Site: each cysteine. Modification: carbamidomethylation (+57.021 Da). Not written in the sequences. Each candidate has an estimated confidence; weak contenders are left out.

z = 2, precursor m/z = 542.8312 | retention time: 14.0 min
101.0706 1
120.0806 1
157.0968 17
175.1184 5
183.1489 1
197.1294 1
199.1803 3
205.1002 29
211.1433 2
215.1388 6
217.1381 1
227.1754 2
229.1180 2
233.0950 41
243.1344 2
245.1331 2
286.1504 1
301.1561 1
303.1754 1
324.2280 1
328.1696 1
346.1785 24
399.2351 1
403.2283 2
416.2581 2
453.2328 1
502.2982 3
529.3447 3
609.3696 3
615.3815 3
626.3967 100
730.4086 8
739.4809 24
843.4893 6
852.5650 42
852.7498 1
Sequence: TMLLPLLQR 0.99
Calculated mass: 1083.6474 Da
Share of listed intensity explained: 84%
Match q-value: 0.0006
Observed mass: 1083.648 Da
Order not shown by the fragments: T1-M2
Interpreted peaks:
imm(Q) 101.07
y1 175.12
int(LP-CO) 183.15
int(LL-CO) 199.18
a2 205.10
int(LP) 211.14
int(ML-CO) 217.14
int(LL) 227.18
b2 233.10
int(ML) 245.13
y2-NH3 286.15
y2 303.18
int(LLP) 324.23
b3-H2O 328.17
b3 346.18
y3-NH3 399.24
y3 416.26
y4 529.34
y5-NH3 609.37
y5 626.40
y6 739.48
y7 852.57

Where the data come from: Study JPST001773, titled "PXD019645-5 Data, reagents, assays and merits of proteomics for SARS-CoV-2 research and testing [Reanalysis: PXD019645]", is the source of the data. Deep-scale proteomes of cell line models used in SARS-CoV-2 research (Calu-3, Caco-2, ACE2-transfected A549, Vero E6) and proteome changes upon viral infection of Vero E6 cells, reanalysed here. Digested with trypsin. The data come from Orbitrap Fusion Lumos.